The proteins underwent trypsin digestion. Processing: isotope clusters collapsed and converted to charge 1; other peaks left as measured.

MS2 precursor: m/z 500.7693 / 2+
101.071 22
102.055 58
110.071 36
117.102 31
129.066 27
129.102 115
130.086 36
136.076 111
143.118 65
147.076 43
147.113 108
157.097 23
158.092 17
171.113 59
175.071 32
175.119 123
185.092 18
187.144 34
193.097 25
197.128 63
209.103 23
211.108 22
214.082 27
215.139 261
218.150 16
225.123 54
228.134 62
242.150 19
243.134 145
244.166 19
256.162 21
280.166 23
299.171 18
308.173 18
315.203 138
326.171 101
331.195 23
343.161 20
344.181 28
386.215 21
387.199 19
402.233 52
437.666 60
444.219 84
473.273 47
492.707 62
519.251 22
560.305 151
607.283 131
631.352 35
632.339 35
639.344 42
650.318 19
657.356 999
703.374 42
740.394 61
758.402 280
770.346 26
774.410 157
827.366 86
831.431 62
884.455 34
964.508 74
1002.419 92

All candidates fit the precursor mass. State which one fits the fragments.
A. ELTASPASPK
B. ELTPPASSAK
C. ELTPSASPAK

Answer: C, ELTPSASPAK.

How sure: very high
Annotated peaks:
| m/z | ion |
|---|---|
| 147.113 | y1 |
| 218.150 | y2 |
| 315.203 | y3 |
| 402.233 | y4 |
| 473.273 | y5 |
| 560.305 | y6 |
| 657.356 | y7 |
| 758.402 | y8 |
| 243.134 | b2 |
| 344.181 | b3 |
| 129.102 | y1-H2O |
| 130.086 | y1-NH3 |
| 228.134 | y5-H2O 2+ |
| 639.344 | y7-H2O |
| 740.394 | y8-H2O |
| 225.123 | b2-H2O |
| 326.171 | b3-H2O |
| 102.055 | a1 |
| 215.139 | a2 |
| 157.097 | internal-PS-CO |
| 185.092 | internal-PS |
| 343.161 | internal-PSAS |